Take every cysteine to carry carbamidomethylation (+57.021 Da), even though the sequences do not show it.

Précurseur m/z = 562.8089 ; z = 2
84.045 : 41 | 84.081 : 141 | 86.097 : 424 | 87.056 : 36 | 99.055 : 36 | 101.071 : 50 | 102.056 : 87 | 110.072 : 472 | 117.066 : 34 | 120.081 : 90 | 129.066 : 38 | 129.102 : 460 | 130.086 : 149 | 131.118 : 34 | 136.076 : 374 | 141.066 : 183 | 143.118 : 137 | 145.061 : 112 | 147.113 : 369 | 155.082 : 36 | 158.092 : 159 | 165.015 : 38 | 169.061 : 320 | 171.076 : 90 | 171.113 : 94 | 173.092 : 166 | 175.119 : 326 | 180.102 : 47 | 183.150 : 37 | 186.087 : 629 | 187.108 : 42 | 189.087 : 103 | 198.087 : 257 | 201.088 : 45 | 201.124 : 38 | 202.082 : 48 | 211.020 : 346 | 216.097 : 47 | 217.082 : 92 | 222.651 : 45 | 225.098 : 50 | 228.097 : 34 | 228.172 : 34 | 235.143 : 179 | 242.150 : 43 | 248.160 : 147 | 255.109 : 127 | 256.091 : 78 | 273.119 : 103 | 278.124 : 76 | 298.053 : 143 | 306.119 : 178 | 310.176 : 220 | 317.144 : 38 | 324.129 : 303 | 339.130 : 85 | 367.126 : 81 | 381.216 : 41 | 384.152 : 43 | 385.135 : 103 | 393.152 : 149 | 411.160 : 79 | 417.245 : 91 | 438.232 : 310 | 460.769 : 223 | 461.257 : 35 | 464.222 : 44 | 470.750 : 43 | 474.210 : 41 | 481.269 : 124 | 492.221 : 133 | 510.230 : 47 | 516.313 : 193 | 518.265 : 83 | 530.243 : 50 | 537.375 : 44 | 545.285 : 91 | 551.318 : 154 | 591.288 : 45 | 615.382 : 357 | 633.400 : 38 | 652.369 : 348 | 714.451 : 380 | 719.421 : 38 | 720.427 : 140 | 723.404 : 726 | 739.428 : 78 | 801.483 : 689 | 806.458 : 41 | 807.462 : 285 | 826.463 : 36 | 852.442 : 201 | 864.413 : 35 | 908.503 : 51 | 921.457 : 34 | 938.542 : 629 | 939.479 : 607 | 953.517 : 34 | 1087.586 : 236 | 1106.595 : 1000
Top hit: EGHSVVVLER, high, 99%
Chemical formula: C48H81N15O16
Matched intensity: 33%
Precursor neutral mass: 1123.603 Da
Residues whose order the peaks leave open: E1-G2, L8-E9
Explained peaks: [(84.045, "Imm-E-H2O"), (86.097, "Imm-L/I"), (102.056, "a1"), (110.072, "Imm-H"), (158.092, "y1-NH3"), (169.061, "b2-H2O"), (175.119, "y1"), (306.119, "b3-H2O"), (324.129, "b3"), (393.152, "b4-H2O"), (411.160, "b4"), (417.245, "y3"), (460.769, "y8-H2O++"), (461.257, "y8-NH3++"), (492.221, "b5-H2O"), (510.230, "b5"), (516.313, "y4"), (591.288, "b6-H2O"), (615.382, "y5"), (714.451, "y6"), (801.483, "y7"), (938.542, "y8")]

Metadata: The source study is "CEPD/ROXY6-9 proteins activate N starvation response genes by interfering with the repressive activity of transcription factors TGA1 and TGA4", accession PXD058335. The sample is from Arabidopsis thaliana. The sample: strain: Col-0; material: root; treatment: biotin 150 µM, 1 h; extract: streptavidin pull-down of biotinylated proteins. Proteins were proteolysed with trypsin. The measurements were made on Q Exactive HF. Fragment m/z values are singly charged equivalents where a charge could be assigned, and as recorded otherwise.